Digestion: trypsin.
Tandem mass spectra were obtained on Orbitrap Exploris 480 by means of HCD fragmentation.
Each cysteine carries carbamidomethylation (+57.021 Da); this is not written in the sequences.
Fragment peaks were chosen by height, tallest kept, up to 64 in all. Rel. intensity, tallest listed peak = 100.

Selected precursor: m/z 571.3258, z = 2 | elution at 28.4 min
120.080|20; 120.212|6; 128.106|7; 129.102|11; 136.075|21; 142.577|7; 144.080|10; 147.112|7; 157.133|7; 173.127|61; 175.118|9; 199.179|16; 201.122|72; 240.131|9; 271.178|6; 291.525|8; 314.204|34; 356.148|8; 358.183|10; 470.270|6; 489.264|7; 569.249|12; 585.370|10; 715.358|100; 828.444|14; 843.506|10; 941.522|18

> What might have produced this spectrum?
TVLIPEENVK
Match confidence: very high

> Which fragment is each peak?
y1-H2O at 129.10 | y1 at 147.11 | a2 at 173.13 | b2 at 201.12 | b3 at 314.20 | y6²⁺ at 358.18 | y4 at 489.26 | internal PEENV at 569.25 | y6 at 715.36 | y7 at 828.44 | y8 at 941.52

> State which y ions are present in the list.
y1, y4, y6, y7 and y8.

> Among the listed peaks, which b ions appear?
b2 and b3.

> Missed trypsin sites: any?
Zero missed sites.